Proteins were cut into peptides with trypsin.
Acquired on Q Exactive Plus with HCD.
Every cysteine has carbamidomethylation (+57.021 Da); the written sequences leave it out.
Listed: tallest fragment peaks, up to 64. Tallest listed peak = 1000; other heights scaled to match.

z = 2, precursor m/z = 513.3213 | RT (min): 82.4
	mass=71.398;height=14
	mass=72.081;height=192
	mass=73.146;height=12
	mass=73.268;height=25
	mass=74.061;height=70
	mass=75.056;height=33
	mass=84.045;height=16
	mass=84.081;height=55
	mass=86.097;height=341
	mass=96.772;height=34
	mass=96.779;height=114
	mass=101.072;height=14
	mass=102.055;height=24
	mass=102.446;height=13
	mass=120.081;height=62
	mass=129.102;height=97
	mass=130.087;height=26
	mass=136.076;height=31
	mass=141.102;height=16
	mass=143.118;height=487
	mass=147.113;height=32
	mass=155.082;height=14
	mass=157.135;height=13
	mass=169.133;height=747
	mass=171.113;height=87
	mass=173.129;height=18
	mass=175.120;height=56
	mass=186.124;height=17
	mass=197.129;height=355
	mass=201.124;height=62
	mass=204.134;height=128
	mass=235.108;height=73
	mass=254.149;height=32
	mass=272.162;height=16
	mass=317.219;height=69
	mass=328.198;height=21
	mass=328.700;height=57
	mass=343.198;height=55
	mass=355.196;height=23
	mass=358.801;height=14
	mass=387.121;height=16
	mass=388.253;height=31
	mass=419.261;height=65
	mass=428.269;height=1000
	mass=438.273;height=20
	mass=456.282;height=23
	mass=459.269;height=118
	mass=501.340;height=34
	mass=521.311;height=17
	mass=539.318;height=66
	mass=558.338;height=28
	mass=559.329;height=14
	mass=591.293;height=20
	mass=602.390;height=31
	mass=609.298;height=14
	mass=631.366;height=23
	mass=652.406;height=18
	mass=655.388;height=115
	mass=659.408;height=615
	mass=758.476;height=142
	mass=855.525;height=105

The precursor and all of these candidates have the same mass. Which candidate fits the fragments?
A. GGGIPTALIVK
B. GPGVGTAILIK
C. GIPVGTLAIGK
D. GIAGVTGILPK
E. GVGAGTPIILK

C fits best. In terms of matched b and y ions, the counts are 1 for A, 2 for B, 11 for C, 4 for D and 1 for E.

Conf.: 0.99
Ions assigned: imm V 72.081, imm T 74.061, imm K-NH3 84.081, imm L/I 86.097, y1-H2O+ 129.102, y1-NH3+ 130.087, a2+ 143.118, y1+ 147.113, int(PV-CO) 169.133, b2+ 171.113, y2-H2O+ 186.124, int(PV) 197.129, y2+ 204.134, int(PVG) 254.149, int(GTL) 272.162, y3+ 317.219, int(GTLA) 343.198, int(PVGT) 355.196, y4+ 388.253, y9-H2O++ 419.261, y9++ 428.269, y5+ 501.340, int(PVGTLA) 539.318, y6+ 602.390, y7+ 659.408, y8+ 758.476, y9+ 855.525